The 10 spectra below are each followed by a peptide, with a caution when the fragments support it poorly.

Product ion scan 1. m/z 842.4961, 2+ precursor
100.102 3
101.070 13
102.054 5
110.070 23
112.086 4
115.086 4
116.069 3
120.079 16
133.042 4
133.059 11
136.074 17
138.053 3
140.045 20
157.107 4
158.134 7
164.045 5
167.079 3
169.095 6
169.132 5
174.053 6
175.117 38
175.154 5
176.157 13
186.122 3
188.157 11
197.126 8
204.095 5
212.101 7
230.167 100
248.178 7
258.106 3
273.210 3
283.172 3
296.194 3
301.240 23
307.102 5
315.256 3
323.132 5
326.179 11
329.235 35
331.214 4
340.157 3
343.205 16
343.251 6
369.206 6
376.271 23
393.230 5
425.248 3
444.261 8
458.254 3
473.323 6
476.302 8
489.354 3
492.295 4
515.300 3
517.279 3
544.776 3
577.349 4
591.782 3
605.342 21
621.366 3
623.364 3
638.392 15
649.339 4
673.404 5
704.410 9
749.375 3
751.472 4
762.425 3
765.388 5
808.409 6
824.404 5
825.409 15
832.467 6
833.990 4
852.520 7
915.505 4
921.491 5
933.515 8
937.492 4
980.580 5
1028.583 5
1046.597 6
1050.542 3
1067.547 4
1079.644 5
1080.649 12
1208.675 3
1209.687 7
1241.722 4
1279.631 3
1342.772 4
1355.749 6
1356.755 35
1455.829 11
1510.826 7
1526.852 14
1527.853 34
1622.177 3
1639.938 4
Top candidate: [TMT6plex]-VFEVQTLPVVPAR
Posterior probability: 0.98
Interpreted peaks: Q immonium = 101.070, E immonium = 102.054, R-NH3 immonium = 112.086, F immonium = 120.079, y1-H2O = 157.107, y1 = 175.117, cleaved tag = 230.167, internal PVV = 296.194, a1 = 301.240, y3-NH3 = 326.179, b1 = 329.235, y3 = 343.205, y4-NH3 = 425.248, b2 = 476.302, a3 = 577.349, b3 = 605.342, y6-NH3 = 621.366, y6 = 638.392, b4 = 704.410, y7 = 751.472, b5 = 832.467, y8 = 852.520, b6-H2O = 915.505, b6 = 933.515, y9 = 980.580, b7-H2O = 1028.583, b7 = 1046.597, y10 = 1079.644, y11 = 1208.675, y12 = 1355.749

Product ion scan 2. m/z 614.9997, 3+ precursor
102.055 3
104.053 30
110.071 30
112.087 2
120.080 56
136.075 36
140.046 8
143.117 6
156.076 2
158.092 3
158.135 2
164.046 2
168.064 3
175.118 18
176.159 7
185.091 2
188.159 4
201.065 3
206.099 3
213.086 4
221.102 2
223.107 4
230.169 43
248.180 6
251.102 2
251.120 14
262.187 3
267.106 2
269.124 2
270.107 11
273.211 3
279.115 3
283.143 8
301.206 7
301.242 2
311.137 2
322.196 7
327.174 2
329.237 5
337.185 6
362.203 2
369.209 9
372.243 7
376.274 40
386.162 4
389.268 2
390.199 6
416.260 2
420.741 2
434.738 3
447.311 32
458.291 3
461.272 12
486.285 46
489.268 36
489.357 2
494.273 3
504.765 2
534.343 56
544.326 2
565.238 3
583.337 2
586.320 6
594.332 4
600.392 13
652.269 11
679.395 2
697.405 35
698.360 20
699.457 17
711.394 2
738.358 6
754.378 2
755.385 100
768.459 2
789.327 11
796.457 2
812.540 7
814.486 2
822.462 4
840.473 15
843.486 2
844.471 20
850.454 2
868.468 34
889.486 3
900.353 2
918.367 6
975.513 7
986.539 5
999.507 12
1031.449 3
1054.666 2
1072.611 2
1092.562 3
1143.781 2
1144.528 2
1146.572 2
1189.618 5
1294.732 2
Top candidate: unidentified

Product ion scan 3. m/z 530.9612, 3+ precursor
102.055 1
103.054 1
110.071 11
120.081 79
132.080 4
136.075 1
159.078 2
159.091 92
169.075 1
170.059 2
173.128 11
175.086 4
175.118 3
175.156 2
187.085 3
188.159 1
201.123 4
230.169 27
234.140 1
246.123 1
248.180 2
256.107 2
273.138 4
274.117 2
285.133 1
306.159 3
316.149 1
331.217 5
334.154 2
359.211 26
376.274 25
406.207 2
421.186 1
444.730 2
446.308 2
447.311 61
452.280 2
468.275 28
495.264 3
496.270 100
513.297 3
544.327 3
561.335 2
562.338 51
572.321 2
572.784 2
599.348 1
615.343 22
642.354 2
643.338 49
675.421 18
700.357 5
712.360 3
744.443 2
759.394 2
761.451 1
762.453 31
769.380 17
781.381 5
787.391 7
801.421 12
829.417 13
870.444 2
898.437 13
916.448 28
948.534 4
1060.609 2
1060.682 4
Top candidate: [TMT6plex]-EHFWSLDAK[TMT6plex]
Posterior probability: 0.99
Interpreted peaks: E immonium = 102.055, H immonium = 110.071, F immonium = 120.081, W immonium = 159.091, internal SL-CO = 173.128, internal SL = 201.123, cleaved tag = 230.169, internal WS-CO = 246.123, internal WS-H2O = 256.107, internal WS = 274.117, internal HF = 285.133, internal FW-CO = 306.159, internal SLD = 316.149, a1 = 331.217, internal FW = 334.154, b1 = 359.211, y1 = 376.274, b4-H2O²⁺ = 406.207, internal FWS = 421.186, y2 = 447.311, a2 = 468.275, b2 = 496.270, y3-H2O = 544.327, y3 = 562.338, b7²⁺ = 572.784, a3 = 615.343, b3 = 643.338, y4 = 675.421, y5-H2O = 744.443, y5 = 762.453, a4 = 801.421, b4 = 829.417, b5-H2O = 898.437, b5 = 916.448, y6 = 948.534

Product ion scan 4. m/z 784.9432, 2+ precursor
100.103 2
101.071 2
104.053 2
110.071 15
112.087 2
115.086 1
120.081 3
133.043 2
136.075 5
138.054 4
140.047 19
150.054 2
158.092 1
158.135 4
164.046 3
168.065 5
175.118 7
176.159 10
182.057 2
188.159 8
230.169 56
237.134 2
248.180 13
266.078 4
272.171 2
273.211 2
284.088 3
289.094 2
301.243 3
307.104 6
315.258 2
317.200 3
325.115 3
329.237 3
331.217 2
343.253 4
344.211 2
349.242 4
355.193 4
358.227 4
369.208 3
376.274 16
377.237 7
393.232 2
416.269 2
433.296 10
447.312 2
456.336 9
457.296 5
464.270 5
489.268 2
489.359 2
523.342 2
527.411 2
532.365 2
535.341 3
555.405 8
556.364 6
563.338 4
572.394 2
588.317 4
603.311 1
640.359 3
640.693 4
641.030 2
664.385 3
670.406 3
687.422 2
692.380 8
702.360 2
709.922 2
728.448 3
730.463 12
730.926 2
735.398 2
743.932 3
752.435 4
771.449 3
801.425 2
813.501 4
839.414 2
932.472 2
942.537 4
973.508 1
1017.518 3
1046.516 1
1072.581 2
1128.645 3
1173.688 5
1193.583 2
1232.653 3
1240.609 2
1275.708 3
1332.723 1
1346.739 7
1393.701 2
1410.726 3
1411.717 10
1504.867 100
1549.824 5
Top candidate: unknown

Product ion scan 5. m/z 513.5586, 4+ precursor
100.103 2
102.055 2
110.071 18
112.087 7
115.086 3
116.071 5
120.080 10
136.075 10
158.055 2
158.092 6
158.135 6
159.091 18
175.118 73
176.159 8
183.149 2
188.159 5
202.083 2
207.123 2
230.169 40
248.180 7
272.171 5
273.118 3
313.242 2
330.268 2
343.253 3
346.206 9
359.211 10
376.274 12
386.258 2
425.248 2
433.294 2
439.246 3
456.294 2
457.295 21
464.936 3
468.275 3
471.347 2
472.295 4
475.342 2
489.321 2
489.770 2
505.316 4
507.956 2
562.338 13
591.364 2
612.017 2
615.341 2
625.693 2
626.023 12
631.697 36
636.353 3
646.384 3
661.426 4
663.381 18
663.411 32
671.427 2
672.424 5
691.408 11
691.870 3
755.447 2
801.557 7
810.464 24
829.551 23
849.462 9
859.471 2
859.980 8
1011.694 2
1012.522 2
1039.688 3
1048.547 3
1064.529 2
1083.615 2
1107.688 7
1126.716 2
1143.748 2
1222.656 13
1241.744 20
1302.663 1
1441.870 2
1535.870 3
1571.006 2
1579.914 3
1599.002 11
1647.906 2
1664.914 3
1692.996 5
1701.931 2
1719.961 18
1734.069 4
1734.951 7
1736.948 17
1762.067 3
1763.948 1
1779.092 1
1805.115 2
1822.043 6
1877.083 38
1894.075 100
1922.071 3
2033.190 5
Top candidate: unassigned

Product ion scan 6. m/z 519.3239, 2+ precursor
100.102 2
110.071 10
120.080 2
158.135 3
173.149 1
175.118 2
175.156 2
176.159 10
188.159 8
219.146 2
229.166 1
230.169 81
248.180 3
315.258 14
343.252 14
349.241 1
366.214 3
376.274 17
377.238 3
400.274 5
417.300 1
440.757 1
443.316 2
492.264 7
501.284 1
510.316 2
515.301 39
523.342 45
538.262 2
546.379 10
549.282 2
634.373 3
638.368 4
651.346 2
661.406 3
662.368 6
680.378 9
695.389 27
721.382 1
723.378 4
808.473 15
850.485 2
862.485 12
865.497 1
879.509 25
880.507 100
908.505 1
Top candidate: no confident match

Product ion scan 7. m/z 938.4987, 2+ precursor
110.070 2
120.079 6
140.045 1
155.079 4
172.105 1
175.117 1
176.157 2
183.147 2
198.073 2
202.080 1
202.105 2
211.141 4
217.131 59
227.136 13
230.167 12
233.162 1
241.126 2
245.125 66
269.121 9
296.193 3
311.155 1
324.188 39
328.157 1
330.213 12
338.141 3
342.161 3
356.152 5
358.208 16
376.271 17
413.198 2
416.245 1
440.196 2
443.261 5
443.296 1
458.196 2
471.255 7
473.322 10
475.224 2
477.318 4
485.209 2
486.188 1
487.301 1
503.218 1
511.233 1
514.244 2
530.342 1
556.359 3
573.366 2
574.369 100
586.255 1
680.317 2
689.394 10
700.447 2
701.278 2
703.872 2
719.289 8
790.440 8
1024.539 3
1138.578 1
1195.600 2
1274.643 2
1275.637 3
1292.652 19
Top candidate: [Acetyl]-ALPFLPGNSFTDPTK[TMT6plex]
Posterior probability: 0.99
Interpreted peaks: F immonium = 120.079, internal PG = 155.079, internal LP-CO = 183.147, internal NS = 202.080, internal LP = 211.141, internal PF-CO = 217.131, b2 = 227.136, cleaved tag = 230.167, internal PF = 245.125, internal PGN = 269.121, a3 = 296.193, b3 = 324.188, internal PGNS = 356.152, internal LPF = 358.208, y1 = 376.271, a4 = 443.261, b4 = 471.255, y2 = 477.318, internal PGNSF = 503.218, y3-H2O = 556.359, y3 = 574.369, y4 = 689.394, y5 = 790.440, y7 = 1024.539, y8 = 1138.578, y9 = 1195.600, y10-H2O = 1274.643, y10-H2O isotope = 1275.637, y10 = 1292.652

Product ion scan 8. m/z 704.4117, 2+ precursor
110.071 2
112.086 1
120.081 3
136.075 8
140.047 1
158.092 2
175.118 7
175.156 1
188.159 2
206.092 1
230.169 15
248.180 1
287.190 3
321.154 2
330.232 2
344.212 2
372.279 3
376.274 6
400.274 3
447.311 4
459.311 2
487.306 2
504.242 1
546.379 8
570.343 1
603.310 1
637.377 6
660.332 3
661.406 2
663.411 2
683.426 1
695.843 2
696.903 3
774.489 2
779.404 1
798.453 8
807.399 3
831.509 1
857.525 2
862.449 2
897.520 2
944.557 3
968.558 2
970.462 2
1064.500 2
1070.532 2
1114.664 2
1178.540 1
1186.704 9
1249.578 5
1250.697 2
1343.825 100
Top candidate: [TMT6plex]-GLSM[Oxidation]LDVAK[TMT6plex]
Posterior probability: 0.90
Interpreted peaks: cleaved tag = 230.169, b1 = 287.190, a2 = 372.279, y1 = 376.274, b2 = 400.274, y2 = 447.311, a3 = 459.311, b3 = 487.306, y3 = 546.379, b4-CH4SO = 570.343, y4 = 661.406, b5-CH4SO = 683.426, y5 = 774.489, b6-CH4SO = 798.453, y6-CH4SO = 857.525, b6 = 862.449, b7-CH4SO = 897.520, y7-CH4SO = 944.557, b8-CH4SO = 968.558

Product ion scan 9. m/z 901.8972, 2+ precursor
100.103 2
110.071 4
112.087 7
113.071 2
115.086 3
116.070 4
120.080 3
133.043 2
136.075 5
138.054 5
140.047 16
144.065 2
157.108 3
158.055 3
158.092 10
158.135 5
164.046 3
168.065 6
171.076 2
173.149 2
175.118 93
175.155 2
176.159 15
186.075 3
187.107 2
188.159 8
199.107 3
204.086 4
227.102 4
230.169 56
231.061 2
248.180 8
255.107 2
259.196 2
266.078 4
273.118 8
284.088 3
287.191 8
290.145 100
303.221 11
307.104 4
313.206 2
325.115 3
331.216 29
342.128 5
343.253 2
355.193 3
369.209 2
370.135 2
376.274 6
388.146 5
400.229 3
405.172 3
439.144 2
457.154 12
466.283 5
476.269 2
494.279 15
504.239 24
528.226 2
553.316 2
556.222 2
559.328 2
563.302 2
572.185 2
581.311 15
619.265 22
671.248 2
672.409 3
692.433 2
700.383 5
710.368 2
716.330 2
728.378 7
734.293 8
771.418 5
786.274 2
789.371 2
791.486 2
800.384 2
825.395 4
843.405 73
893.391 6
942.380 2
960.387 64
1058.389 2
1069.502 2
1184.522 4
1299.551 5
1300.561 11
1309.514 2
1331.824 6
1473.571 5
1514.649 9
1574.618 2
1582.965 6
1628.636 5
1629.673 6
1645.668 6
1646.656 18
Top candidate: not identified

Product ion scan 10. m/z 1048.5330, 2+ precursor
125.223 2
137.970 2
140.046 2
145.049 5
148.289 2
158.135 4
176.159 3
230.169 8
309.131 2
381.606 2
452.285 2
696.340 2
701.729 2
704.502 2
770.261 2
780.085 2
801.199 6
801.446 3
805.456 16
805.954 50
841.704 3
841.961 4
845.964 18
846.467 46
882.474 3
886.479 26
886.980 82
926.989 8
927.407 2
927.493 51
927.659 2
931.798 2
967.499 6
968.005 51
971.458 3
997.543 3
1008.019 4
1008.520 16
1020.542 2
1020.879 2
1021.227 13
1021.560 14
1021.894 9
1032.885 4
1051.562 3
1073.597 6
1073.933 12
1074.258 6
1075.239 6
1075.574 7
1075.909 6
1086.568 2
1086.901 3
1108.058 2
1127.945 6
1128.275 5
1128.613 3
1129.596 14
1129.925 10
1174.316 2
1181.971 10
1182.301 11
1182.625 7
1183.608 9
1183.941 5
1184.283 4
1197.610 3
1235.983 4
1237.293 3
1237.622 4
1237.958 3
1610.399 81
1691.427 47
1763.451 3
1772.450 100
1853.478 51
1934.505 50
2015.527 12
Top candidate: no peptide assigned

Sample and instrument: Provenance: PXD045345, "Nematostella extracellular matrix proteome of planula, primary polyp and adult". organism=Nematostella vectensis. The peptides come from proteins digested with trypsin. The instrument in this experiment was Q Exactive.